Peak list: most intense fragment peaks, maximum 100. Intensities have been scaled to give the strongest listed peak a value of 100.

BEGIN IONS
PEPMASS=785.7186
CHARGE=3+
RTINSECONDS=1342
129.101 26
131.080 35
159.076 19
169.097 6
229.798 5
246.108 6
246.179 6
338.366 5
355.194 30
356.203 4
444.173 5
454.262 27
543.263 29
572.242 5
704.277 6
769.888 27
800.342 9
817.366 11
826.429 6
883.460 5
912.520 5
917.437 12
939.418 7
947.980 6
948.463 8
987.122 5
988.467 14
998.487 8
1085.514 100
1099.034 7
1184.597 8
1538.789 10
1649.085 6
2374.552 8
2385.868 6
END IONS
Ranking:
  SASNTENIPEKVPAGNENQEVK - 0.99
PTMs: none
Formula: C97H159N29O39
Calculated mass: 2354.1350 Da
Share of listed intensity explained: 88%
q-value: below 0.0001
Residues whose order the peaks leave open: S1-A2, P9-K11, G15-E20, V21-K22
Peak labels:
- y(2), 246.179
- y(8), 917.437
- y(9), 988.467
- y(10), 1085.514
- y(10) 2+, 543.263
- y(11), 1184.597
- y(14), 1538.789
- y(14) 2+, 769.888
- y(15) 2+, 826.429
- y(16) 2+, 883.460
- y(17) 2+, 947.980
- y(18) 2+, 998.487
- y(20) 2+, 1099.034
- b(2), 159.076
- b(3), 246.108
- b(7), 704.277
- b(8), 817.366
- y(1)-H2O, 129.101
- b(5)-NH3, 444.173
- b(6)-H2O, 572.242
- b(8)-NH3, 800.342
- a(2), 131.080
- internal PA, 169.097
- internal PEK, 355.194
- internal PEKV, 454.262

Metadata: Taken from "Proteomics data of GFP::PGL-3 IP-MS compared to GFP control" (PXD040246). Sample species: Caenorhabditis elegans. Sample conditions: material: embryos; treatment: heat stress (26 °C); extract: GFP-Trap immunoprecipitation. Proteins were subjected to digestion with trypsin. Instrument used: Orbitrap Exploris 480. Fragmentation used: HCD.